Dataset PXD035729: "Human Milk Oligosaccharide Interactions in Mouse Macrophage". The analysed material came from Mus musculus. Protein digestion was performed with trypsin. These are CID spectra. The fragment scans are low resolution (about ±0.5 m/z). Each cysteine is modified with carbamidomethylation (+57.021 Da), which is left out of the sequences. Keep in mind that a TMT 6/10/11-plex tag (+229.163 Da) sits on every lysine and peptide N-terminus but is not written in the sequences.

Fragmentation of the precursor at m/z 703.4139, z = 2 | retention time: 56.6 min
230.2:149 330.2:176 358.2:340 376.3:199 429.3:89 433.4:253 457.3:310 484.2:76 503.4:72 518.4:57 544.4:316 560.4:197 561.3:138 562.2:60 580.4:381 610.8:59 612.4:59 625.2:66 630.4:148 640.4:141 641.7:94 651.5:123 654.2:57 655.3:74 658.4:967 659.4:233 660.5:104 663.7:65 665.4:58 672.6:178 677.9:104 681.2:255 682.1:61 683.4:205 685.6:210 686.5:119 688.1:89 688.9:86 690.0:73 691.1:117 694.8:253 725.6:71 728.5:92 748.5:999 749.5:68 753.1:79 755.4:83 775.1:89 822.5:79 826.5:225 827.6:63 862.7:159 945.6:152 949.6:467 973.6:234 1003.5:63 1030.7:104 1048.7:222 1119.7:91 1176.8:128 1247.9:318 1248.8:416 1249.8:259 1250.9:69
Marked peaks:
- y1 +K, 376.3
- y2 +G, 433.4
- y3 +F, 580.4
- y4 +A, 651.5
- y5 +P, 748.5
- y6 +N, 862.7
- y7 +S, 949.6
- y8 +V, 1048.7
- y9 +A, 1119.7
- y9²⁺, 560.4
- b2 +GA, 358.2
- b3 +V, 457.3
- b4 +S, 544.4
- b5 +N, 658.4
- b6 +P, 755.4
- b7 +A, 826.5
- b8 +F, 973.6
- b5-H2O, 640.4
- a2, 330.2
- a3, 429.3
- a8, 945.6
- b9 or y8-H2O, 1030.7
- parent-H2O²⁺, 694.8
- b5 iso1, 659.4
- y5 iso1, 749.5
- b7 iso1, 827.6
Best match: GAVSNPAFGK
Posterior probability: 0.99
Chemical formula: C58[13C]8H106N14[15N]2O17
Mass error: +0.1 ppm
Matched intensity: 60%
Protein match: Solute carrier organic anion transporter family member 4A1 (Slco4a1, Q8K078)
Protein's organism: Mus musculus
Order taken from the database: none